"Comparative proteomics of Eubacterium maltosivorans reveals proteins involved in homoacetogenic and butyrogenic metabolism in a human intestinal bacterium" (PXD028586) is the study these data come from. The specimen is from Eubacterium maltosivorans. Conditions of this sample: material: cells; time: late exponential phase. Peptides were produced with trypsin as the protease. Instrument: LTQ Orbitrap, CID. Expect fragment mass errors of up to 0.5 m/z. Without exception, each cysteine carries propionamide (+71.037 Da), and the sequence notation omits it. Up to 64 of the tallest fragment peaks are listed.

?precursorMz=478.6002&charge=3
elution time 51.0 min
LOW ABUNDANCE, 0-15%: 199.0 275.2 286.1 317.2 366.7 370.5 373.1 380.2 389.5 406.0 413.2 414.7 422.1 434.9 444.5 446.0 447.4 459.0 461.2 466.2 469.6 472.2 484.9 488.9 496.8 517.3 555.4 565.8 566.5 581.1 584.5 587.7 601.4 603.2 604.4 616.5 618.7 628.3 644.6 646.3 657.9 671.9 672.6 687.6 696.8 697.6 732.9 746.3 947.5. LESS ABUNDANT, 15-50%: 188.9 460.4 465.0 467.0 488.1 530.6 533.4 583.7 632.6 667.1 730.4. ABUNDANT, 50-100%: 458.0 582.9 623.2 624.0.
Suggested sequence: TSDAISLVTVGDKK (confidence 0.99)
PTMs: none; Calculated mass: 1432.7773 Da; Precursor mass error: +1.0 ppm; Matched intensity: 26%; Backbone bonds with an ion: 9 of 13; Neutral mass: 1432.779 Da; Residues whose order the peaks leave open: S6-L7, V8-V10, G11-D12
Annotated peaks:
| m/z | ion |
|---|---|
| 275.2 | y2 |
| 447.4 | y4 |
| 746.3 | y7 |
| 530.6 | y10++ |
| 565.8 | y11++ |
| 623.2 | y12++ |
| 667.1 | y13++ |
| 188.9 | b2 |
| 488.1 | b5 |
| 644.6 | b13++ |
| 465.0 | y9-H2O++ |
| 657.9 | y13-H2O++ |
| 286.1 | b3-H2O |